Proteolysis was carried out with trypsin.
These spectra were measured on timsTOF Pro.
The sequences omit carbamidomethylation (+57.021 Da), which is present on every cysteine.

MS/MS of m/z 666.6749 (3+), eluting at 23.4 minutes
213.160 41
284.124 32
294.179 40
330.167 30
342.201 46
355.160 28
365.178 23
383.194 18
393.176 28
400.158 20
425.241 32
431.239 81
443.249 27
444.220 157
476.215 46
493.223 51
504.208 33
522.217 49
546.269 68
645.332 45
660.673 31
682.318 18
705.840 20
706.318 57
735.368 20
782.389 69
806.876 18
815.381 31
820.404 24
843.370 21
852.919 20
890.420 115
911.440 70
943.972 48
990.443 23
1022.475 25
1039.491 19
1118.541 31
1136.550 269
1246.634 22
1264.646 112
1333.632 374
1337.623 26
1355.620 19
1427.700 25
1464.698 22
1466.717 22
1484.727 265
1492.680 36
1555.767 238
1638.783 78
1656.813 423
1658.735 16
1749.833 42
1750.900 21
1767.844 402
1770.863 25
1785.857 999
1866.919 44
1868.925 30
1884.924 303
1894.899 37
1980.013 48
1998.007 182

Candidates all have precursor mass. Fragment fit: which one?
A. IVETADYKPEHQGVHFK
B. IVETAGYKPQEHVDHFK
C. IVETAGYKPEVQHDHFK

B: IVETAGYKPQEHVDHFK. Number of matched b and y ions: 11 for A, 19 for B and 16 for C.

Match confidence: high, 99%
Assignments: 213.160 b2 | 294.179 y2 | 330.167 internal VET | 342.201 b3 | 355.160 internal PQE | 393.176 internal TAGY | 425.241 b4-H2O | 431.239 y3 | 443.249 b4 | 546.269 y4 | 645.332 y5 | 660.673 precursor-H2O+++ | 705.840 y11-NH3++ | 706.318 internal PQEHVD | 782.389 y6 | 820.404 y14-NH3++ | 852.919 b15++ | 911.440 y7 | 1022.475 y8-NH3 | 1039.491 y8 | 1118.541 y9-H2O | 1136.550 y9 | 1246.634 y10-H2O | 1264.646 y10 | 1427.700 y11 | 1466.717 y12-H2O | 1484.727 y12 | 1555.767 y13 | 1638.783 y14-H2O | 1656.813 y14 | 1767.844 y15-H2O | 1785.857 y15 | 1866.919 y16-H2O | 1884.924 y16 | 1998.007 precursor